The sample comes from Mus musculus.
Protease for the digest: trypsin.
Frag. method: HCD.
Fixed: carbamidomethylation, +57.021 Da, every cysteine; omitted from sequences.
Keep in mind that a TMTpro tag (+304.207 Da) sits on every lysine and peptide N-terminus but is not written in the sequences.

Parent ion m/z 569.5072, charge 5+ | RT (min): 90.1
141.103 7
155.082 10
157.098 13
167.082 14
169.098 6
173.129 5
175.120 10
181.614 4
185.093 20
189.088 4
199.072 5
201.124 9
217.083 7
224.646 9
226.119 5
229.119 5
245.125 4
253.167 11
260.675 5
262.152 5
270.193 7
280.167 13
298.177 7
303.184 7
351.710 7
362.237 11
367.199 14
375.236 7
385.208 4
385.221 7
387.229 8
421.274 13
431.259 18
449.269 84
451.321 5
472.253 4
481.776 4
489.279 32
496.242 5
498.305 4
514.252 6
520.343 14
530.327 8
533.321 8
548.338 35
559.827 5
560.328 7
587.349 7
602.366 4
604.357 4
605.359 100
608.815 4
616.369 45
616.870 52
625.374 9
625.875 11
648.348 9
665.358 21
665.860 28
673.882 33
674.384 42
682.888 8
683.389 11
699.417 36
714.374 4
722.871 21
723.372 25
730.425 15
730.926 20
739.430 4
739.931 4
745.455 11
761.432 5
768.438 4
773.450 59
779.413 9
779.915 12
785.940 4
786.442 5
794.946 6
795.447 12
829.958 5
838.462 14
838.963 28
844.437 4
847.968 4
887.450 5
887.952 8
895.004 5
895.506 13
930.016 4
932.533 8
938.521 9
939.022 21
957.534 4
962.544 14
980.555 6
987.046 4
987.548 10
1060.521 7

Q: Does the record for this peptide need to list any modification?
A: Yes (phosphorylation on S18).

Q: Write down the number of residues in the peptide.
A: 24 amino acid residues.

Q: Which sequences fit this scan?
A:
- GSVGPAPSLSELDLRPPS[+79.9663]PINLSR (99%)

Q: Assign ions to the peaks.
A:
internal PA-CO: 141.103
internal GP: 155.082
internal VG: 157.098
internal PS-H2O: 167.082
internal PA: 169.098
internal SL-CO: 173.129
y1: 175.120
internal PS: 185.093
internal SE-CO: 189.088
internal SE-H2O: 199.072
internal SL: 201.124
internal SE: 217.083
internal GPA: 226.119
internal LD: 229.119
y2-NH3: 245.125
y2: 262.152
internal LR: 270.193
internal PSL-H2O: 280.167
internal PSL: 298.177
b1: 362.237
y3: 375.236
internal PSLS: 385.208
internal DLR: 385.221
a2: 421.274
b2-H2O: 431.259
b2: 449.269
y4-NH3: 472.253
y9-H3PO4(2+): 481.776
y4: 489.279
internal LDLR: 498.305
internal PSLSE: 514.252
a3: 520.343
b3-H2O: 530.327
b3: 548.338
y10-H3PO4(2+): 559.827
y10-H3PO4(2+) iso1: 560.328
b4-H2O: 587.349
y5: 602.366
b4: 605.359
y10(2+): 608.815
y11-H3PO4(2+): 616.369
y11-H3PO4(2+) iso1: 616.870
y11(2+): 665.358
y11(2+) iso1: 665.860
y12-H3PO4(2+): 673.882
y12-H3PO4(2+) iso1: 674.384
y6: 699.417
y12(2+): 722.871
y12(2+) iso1: 723.372
y13-H3PO4(2+): 730.425
y13-H3PO4(2+) iso1: 730.926
a6: 745.455
y7-H3PO4: 768.438
b6: 773.450
y13(2+): 779.413
y13(2+) iso1: 779.915
y14-H3PO4(2+): 794.946
y14-H3PO4(2+) iso1: 795.447
y15-H3PO4(2+): 838.462
y15-H3PO4(2+) iso1: 838.963
y15(2+): 887.450
y15(2+) iso1: 887.952
y16-H3PO4(2+): 895.004
y17-H3PO4(2+): 938.521
b8: 957.534
y9-H3PO4: 962.544
b17-H2O(2+): 980.555
y18-H3PO4(2+): 987.046
y9: 1060.521

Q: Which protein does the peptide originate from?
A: Proline-rich transmembrane protein 3 (Prrt3, Q6PE13), residues 782 to 805.

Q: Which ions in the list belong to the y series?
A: y1, y2, y3, y4, y5, y6, y9, y10, y11, y12, y13 and y15.

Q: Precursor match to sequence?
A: The calculated m/z equals 569.5056; accordingly, the error equals +2.9 ppm.